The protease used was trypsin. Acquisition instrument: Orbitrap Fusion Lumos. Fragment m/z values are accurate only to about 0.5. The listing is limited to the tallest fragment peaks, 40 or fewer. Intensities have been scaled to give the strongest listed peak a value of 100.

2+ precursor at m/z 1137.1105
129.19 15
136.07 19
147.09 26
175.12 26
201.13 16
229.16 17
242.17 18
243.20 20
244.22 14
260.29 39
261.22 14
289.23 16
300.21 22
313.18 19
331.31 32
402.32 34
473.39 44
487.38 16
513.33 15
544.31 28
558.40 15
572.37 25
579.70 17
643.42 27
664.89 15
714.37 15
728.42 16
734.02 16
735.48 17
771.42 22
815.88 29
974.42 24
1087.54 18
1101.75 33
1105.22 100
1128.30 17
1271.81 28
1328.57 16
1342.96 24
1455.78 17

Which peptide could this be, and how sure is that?
RLM[+15.9949]EEEGILAGISSGAAVAAALK
Confidence: firm
Competing matches: none

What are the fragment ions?
129.19 → a1 or y1-H2O
147.09 → y1
242.17 → a2 or y2-H2O
243.20 → y2-NH3
260.29 → y2
313.18 → y3-H2O
331.31 → y3
402.32 → y4
473.39 → y5 or y11^2
558.40 → y13^2
572.37 → y6
643.42 → y7
664.89 → b12^2
714.37 → y8
735.48 → y17^2
771.42 → y9
815.88 → b16^2
974.42 → b8
1087.54 → b9
1128.30 → precursor-H2O^2
1328.57 → b12

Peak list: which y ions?
y1, y2, y3, y4, y6, y7, y8, y9, y13 and y17.

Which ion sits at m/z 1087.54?
Peak at m/z 1087.54, assigned b9: the first 9 residues (RLMEEEGIL), charge 1+.

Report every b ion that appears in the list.
b8, b9, b12 and b16.